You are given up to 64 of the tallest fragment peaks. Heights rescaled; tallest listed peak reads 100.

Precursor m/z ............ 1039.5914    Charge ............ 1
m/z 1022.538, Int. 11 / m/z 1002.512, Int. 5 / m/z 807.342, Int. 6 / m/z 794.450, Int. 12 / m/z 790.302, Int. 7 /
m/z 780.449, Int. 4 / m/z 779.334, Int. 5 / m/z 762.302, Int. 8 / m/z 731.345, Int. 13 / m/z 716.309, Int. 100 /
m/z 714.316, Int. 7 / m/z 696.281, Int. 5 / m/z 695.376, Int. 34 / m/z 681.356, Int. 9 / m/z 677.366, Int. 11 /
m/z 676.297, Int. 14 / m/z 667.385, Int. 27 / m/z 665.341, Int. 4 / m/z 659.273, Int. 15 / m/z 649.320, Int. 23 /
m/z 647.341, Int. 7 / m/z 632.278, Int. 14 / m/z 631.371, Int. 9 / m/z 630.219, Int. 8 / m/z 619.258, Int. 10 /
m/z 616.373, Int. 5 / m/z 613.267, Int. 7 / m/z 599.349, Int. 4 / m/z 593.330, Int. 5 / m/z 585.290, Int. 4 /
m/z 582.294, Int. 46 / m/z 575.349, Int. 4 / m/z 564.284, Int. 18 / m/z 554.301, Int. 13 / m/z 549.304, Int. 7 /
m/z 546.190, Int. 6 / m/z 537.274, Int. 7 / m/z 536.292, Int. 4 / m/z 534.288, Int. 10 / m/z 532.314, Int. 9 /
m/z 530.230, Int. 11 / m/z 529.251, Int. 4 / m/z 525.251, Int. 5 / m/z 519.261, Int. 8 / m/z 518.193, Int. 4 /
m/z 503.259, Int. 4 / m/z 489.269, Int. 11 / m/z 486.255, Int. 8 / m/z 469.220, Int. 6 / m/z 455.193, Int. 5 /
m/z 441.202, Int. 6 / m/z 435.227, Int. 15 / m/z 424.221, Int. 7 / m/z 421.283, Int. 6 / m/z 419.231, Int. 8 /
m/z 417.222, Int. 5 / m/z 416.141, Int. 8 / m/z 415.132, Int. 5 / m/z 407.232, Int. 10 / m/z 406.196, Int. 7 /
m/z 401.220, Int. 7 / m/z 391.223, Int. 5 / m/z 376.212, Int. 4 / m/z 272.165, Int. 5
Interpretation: TGFLYLVNL
P(correct): 75%
Next best: FIYTGIVNI 15%
The fragments do not clearly separate these candidates.
Peaks accounted for under the best match:
582.294 b5
695.376 b6
667.385 a6
564.284 b5-H2O
554.301 a5
794.450 b7
677.366 b6-H2O
1022.538 precursor-NH3
419.231 b4
424.221 int FLY
401.220 b4-H2O

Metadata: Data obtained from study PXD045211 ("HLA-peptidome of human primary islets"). Sample origin: Homo sapiens. The sample: material: pancreatic islets; clinical group: non-diabetic donor; treatment: none (untreated); extract: HLA class I-bound peptides (W6/32 immunoprecipitation). No protease step here; the peptides were measured undigested. Spectra were acquired on timsTOF SCP.